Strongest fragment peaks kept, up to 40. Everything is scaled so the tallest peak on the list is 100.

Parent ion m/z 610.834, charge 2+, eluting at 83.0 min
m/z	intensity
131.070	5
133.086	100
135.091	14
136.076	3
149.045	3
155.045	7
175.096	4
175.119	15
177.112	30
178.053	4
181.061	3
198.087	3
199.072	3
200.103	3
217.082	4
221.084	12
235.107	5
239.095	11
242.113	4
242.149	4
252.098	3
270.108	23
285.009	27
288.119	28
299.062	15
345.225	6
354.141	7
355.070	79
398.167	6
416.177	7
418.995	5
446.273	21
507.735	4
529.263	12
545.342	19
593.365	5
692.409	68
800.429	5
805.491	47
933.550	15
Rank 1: [Formyl]-TSAQLFVTGIR (more likely than not); TS[Formyl]AQLFVTGIR (less likely); T[Formyl]SAQLFVTGIR (less likely)
Species: Mus musculus
Measured neutral mass: 1219.653 Da
Fragment ions (top candidate): 175.119 y(1) | 345.225 y(3) | 446.273 y(4) | 545.342 y(5) | 692.409 y(6) | 805.491 y(7) | 933.550 y(8) | 217.082 b(2) | 288.119 b(3) | 416.177 b(4) | 529.263 b(5) | 199.072 b(2)-18 | 270.108 b(3)-18 | 398.167 b(4)-18 | 200.103 internal-AQ | 242.149 internal-QL

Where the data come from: Derived from Mus musculus. Sample details: material: soleus muscle fiber sarcoplasm, laser-microdissected; extract: tryptic digest. Digestion of the proteins employed trypsin. Run on Q Exactive.